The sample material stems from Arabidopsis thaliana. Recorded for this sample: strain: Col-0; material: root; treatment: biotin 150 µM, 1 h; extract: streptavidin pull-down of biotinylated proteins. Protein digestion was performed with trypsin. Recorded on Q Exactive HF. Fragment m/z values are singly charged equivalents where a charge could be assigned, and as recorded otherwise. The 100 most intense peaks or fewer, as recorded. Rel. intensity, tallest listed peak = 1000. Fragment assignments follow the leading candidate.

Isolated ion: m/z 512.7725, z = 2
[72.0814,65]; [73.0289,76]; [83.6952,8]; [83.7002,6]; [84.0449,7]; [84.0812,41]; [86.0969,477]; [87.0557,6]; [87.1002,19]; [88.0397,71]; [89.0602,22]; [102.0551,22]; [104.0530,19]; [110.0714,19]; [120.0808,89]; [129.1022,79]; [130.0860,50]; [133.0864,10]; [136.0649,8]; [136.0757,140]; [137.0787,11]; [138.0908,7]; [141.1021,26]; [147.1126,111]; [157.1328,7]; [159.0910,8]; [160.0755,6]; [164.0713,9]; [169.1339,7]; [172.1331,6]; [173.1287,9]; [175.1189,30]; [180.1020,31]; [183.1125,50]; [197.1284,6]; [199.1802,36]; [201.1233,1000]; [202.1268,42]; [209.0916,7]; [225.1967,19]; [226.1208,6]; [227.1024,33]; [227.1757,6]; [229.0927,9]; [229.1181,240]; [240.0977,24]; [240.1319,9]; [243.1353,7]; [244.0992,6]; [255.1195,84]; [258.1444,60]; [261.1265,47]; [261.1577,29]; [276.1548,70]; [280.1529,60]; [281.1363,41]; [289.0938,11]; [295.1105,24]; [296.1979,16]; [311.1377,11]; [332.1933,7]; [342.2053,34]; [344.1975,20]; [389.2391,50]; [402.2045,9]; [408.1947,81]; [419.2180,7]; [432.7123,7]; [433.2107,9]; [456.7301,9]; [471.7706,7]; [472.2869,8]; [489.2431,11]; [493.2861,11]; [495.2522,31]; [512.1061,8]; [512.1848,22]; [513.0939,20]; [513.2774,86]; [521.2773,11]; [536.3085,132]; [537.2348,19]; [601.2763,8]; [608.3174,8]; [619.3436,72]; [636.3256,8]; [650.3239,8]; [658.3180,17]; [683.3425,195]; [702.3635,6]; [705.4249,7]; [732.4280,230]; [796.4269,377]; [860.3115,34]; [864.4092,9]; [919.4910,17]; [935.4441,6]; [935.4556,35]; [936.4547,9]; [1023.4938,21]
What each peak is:
| m/z | ion |
|---|---|
| 147.1126 | y1 +K |
| 276.1548 | y2 +E |
| 389.2391 | y3 +L |
| 536.3085 | y4 +F |
| 683.3425 | y5 +M[+15.9949] |
| 796.4269 | y6 +L |
| 229.1181 | b2 +DL |
| 342.2053 | b3 +L |
| 129.1022 | y1-H2O |
| 130.0860 | y1-NH3 |
| 258.1444 | y2-H2O |
| 619.3436 | y5-CH4SO |
| 732.4280 | y6-CH4SO |
| 88.0397 | a1 |
| 201.1233 | a2 |
| 199.1802 | internal LL-CO |
| 227.1757 | internal LL |
| 243.1353 | internal LE |
| 261.1265 | internal LM[+15.9949] |
| 261.1577 | internal FL |
| 295.1105 | internal M[+15.9949]F |
| 408.1947 | internal LM[+15.9949]F |
| 521.2773 | internal LLM[+15.9949]F |
| 537.2348 | internal M[+15.9949]FLE |
| 84.0449 | immonium E-H2O |
| 84.0812 | immonium K-NH3 |
| 86.0969 | immonium L/I |
| 102.0551 | immonium E |
| 104.0530 | immonium M |
| 120.0808 | immonium F |
| 87.1002 | immonium L/I iso1 |
| 202.1268 | a2 iso1 |
Leading candidate: DLLM[+15.9949]FLEK (confidence 0.99)
Mods: oxidation on M4 | Theoretical neutral mass: 1023.5311 Da | Mass error: -0.6 ppm | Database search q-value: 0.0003 | Observed mass: 1023.530 Da